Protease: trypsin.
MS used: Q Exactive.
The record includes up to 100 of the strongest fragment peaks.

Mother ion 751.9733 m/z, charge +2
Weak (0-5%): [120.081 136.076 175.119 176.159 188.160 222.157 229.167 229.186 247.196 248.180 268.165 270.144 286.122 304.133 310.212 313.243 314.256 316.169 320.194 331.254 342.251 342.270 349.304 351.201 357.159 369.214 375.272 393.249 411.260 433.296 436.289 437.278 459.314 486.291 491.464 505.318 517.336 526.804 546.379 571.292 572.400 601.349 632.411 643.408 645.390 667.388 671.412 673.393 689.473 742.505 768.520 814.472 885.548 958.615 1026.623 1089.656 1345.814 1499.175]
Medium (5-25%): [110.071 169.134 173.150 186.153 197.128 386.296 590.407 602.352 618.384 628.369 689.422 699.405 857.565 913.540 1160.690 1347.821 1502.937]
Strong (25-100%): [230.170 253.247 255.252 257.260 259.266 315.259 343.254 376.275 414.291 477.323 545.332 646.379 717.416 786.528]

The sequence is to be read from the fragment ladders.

The neutral mass calculated from the precursor m/z 751.9733 and charge 2+ is 1501.932 Da.

The y series is read from the C-terminus and starts from water plus a proton (19.018):
y1 376.275: +357.257 = K(+229.16)
y2 477.323: +101.048 = T
y3 590.407: +113.084 = L/I
y4 689.473: +99.066 = V
y5 786.528: +97.055 = P
y6 857.565: +71.037 = A
y7 958.615: +101.050 = T
y8 1089.656: +131.041 = M
y9 1160.690: +71.034 = A
From: last y ion; to: whole peptide (MH+); difference: 342.25 = L/I with the terminal +229.16

b series, read from the N-terminus, beginning at a proton (1.007):
b1 343.254: +342.247 = L/I with the terminal +229.16
b2 414.291: +71.037 = A
b3 545.332: +131.041 = M
b4 646.379: +101.047 = T
b5 717.416: +71.037 = A
b6 814.472: +97.056 = P
b7 913.540: +99.068 = V
b8 1026.623: +113.083 = L/I
How far from the last b ion to MH+ minus water? 458.31 = perhaps K(+229.16) + T (order unknown)

The match is [TMT6plex]-IAMTAPVITK[TMT6plex] (calculated mass 1501.931 Da). The masses do not tell L from I, so that choice is not read from the ladders.

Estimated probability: 0.99
Interpreted peaks: y1 (376.28); y2 (477.32); y3 (590.41); y4 (689.47); y5 (786.53); y6 (857.57); y7 (958.62); y8 (1089.66); y9 (1160.69); b1 (343.25); b2 (414.29); b3 (545.33); b4 (646.38); b5 (717.42); b6 (814.47); b7 (913.54); b8 (1026.62); y2-H2O (459.31); y3-H2O (572.40); y5-H2O (768.52); b4-H2O (628.37); b5-H2O (699.41); a1 (315.26); a2 (386.30); a3 (517.34); a4 (618.38); a5 (689.42); a7 (885.55); precursor (1502.94); int(PV-CO) (169.13); int(PV) (197.13); int(APV) (268.17); int(TAP) (270.14); int(AMT-H2O) (286.12); int(AMT) (304.13); int(PVI) (310.21); int(TAPV) (369.21); int(PVIT) (411.26); tag ion (230.17)